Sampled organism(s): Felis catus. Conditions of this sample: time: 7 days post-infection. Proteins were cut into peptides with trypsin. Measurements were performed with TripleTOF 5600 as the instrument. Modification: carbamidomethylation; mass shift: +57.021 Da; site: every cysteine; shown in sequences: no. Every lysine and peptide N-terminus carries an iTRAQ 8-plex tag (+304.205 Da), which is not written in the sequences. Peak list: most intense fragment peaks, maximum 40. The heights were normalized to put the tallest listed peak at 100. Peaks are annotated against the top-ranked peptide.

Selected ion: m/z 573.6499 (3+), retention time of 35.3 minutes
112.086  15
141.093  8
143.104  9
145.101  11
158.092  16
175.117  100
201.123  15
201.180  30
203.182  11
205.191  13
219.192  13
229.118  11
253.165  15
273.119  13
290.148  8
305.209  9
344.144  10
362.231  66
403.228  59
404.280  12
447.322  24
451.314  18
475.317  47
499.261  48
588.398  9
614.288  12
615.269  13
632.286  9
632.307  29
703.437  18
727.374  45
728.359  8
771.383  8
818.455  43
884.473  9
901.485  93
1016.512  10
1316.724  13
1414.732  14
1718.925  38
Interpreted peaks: 175.12 y1; 290.15 y2; 403.23 y3; 632.31 y5; 901.49 y7; 1016.51 y8; 362.23 b1; 475.32 b2; 588.40 b3; 703.44 b4; 818.46 b5; 1316.72 b9; 158.09 y1-NH3; 273.12 y2-NH3; 614.29 y5-H2O; 615.27 y5-NH3; 771.38 y6-NH3; 884.47 y7-NH3; 447.32 a2; 1718.93 precursor; 201.12 LD-CO internal; 229.12 LD internal; 344.14 LDD internal; 499.26 DLRN internal; 112.09 imm(R-NH3)
Putative peptide: GLLDDLRNDLDR [firm]
Modifications: only the fixed ones | Chemical formula: C65[13C]7H123N22[15N]O25 | Precursor mass error: +0.8 ppm | Intensity explained: 76% | Bonds covered: 9 of 11 | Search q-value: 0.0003 | Source protein: Cytoskeleton associated protein 4 (CKAP4, A0ABI7ZVG0) | Species: Felis catus | Precursor neutral mass: 1717.928 Da | Residues the ladder does not order: L6-R7, N8-D9